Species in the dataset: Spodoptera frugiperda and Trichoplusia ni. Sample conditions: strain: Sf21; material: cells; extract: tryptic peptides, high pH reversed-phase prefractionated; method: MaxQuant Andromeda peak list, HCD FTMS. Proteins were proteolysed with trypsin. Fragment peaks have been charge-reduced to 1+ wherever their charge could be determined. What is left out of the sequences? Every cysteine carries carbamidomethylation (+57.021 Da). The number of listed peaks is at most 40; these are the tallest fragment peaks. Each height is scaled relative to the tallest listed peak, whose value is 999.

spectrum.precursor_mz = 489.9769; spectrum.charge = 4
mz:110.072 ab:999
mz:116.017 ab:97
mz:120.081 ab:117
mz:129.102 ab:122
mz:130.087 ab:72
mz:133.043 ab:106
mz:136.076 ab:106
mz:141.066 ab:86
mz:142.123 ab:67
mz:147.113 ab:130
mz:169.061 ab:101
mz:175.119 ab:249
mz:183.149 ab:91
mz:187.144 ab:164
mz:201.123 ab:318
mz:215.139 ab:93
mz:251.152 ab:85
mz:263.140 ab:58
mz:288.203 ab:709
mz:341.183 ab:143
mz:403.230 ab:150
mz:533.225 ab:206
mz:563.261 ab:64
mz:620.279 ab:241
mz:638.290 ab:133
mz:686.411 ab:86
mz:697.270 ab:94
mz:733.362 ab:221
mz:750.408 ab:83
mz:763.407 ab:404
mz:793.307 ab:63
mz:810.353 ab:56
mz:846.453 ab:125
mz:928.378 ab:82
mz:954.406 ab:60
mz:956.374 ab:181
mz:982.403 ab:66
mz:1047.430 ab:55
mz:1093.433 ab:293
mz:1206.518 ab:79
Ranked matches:
* EGDLHSDGYHLLGCDLR [90%]
Modifications: only the fixed ones
Molecular formula: C82H125N25O29S
Monoisotopic mass: 1955.8796 Da
Precursor mass error: -0.6 ppm
Matched intensity: 57%
Backbone bonds with an ion: 7 of 16
Protein match: Leucine carboxyl methyltransferase 1 (LOC118278292, A0A2H1WG20)
Organism: Spodoptera frugiperda
Measured neutral mass: 1955.878 Da
Residues whose order the peaks leave open: E1-H10
Fragment ions: 110.07 (imm(H)) | 133.04 (imm(C(cam))) | 136.08 (imm(Y)) | 169.06 (b2-H2O) | 175.12 (y1) | 251.15 (int. LH) | 288.20 (y2) | 403.23 (y3) | 563.26 (y4) | 620.28 (y5) | 733.36 (y6) | 793.31 (b8-H2O) | 846.45 (y7) | 956.37 (b9-H2O) | 1093.43 (b10-H2O) | 1206.52 (b11-H2O)